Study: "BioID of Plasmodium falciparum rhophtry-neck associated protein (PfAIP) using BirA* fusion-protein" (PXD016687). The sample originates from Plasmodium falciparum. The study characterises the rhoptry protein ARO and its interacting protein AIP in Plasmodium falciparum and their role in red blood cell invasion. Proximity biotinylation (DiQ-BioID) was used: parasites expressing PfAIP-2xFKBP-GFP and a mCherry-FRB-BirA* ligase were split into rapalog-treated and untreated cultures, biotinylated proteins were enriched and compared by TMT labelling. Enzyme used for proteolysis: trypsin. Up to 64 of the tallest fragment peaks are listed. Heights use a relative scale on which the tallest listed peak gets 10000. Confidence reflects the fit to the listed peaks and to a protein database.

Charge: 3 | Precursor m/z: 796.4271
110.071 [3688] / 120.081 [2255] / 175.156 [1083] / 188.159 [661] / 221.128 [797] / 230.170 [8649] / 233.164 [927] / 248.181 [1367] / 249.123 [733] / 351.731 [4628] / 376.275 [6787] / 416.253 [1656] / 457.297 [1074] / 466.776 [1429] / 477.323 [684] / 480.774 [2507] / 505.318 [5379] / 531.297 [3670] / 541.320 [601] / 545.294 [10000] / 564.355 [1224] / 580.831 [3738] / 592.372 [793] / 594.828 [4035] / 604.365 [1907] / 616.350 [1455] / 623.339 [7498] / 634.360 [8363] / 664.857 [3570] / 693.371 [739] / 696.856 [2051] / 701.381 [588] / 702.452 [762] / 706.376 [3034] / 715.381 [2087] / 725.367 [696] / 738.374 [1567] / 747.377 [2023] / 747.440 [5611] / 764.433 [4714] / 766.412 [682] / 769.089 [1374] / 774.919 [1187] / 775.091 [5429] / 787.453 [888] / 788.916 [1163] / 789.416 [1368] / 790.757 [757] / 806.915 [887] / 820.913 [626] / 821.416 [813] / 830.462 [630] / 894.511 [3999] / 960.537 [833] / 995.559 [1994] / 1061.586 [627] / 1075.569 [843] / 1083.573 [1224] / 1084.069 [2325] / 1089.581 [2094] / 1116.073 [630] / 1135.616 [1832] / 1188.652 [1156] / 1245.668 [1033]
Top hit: [TMT6plex]-K[TMT6plex]DEEEVGM[Oxidation]TFIEEK[TMT6plex]
Posterior probability: 0.99
PTMs: a TMT 6/10/11-plex tag on the N-terminus, a TMT 6/10/11-plex tag on K1, oxidation on M8 and a TMT 6/10/11-plex tag on K14; Chemical formula: C96[13C]12H174N19[15N]3O35S; Precursor error: +2.0 ppm; Intensity explained: 65%; Backbone bonds with an ion: 12 of 13; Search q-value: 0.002; Protein: Rab3 GTPase-activating protein non-catalytic subunit, putative (PF3D7_1016200, Q8IJN4); Location: 48-61; Species: Plasmodium falciparum; Neutral mass: 2386.259 Da
Assigned peaks: 376.275 [y1] | 505.318 [y2] | 634.360 [y3] | 747.440 [y4] | 894.511 [y5] | 995.559 [y6] | 702.452 [b2] | 351.731 [b2++] | 416.253 [b3++] | 960.537 [b4] | 480.774 [b4++] | 1089.581 [b5] | 545.294 [b5++] | 1188.652 [b6] | 594.828 [b6++] | 1245.668 [b7] | 623.339 [b7++] | 696.856 [b8++] | 747.377 [b9++] | 820.913 [b10++] | 616.350 [y3-H2O] | 1135.616 [y8-CH4SO] | 738.374 [b9-H2O++] | 1061.586 [a5] | 775.091 [precursor-CH4SO+++] | 221.128 [TF-CO internal] | 249.123 [TF internal] | 120.081 [immonium F] | 230.170 [tag ion] | 821.416 [b10++ isotope]